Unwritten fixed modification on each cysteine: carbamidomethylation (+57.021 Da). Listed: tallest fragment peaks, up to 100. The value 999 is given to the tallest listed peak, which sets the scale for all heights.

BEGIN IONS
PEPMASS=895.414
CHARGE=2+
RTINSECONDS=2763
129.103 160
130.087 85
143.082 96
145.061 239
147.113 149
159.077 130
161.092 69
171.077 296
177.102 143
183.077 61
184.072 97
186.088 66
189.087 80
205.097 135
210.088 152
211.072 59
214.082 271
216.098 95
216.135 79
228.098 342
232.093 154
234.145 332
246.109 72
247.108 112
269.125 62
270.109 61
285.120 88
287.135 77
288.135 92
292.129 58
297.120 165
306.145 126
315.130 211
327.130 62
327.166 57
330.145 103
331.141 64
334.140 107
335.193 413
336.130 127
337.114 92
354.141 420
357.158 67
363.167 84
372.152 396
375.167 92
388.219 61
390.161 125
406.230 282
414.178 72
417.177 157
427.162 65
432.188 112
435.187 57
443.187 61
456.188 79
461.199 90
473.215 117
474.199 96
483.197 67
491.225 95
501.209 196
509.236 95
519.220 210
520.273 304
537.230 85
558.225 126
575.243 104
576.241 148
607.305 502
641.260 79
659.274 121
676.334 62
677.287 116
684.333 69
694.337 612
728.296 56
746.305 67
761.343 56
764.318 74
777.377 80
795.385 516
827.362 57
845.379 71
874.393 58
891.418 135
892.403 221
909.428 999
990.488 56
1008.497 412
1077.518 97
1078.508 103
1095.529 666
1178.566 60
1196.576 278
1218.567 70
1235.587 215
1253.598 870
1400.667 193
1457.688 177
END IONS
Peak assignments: y9 (909.428), y13 (1253.598), y11 (1095.529), y7 (694.337), y8 (795.385), y6 (607.305), y3 (335.193), y10 (1008.497), b5-18 (372.152), internal-GST-18 (228.098), y2 (234.145), y5 (520.273), internal-ST-18 (171.077), y4 (406.230), y12 (1196.576), b3-18 (214.082), b2 (145.061), y9-17 (892.403), y13-18 (1235.587), b4-18 (315.130), b6-18 (519.220), y14 (1400.667), y15 (1457.688), y1-18 (129.103), b3 (232.093), y1 (147.113), b7-18 (576.241), internal-GF-28 (177.102), y9-18 (891.418), internal-GF (205.097), internal-TG (159.077), internal-TGF (306.145), b5 (390.161), b8-18 (677.287), y11-17 (1078.508), y11-18 (1077.518), a6 (509.236), internal-NT (216.098), internal-TGF-18 (288.135), b6 (537.230), y1-17 (130.087), internal-TGFG (363.167), y8-18 (777.377), internal-ST (189.087), y2-18 (216.135), internal-NAT (287.135), b9-18 (764.318), internal-GST (246.109), internal-ST-28 (161.092), internal-NA (186.088), internal-NAT-18 (269.125), y4-18 (388.219), y12-18 (1178.566), y10-18 (990.488)
Match: SGSTGFGTSVNTSSNATSK
Reliability: near certain
Modifications: none
Chemical formula: C71H116N22O32
Calculated mass: 1788.8126 Da
Bonds covered: 17 of 18
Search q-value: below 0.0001
Stretches of unproven order: S1-G2

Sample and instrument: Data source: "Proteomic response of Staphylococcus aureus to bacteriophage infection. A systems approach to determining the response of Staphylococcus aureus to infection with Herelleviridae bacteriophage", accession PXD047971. Sample organism: Staphylococcus aureus. The sample: strain: SA191REV (sequence type 239); material: cells; medium: LB. Digestion protease: trypsin. Spectra from Q Exactive HF.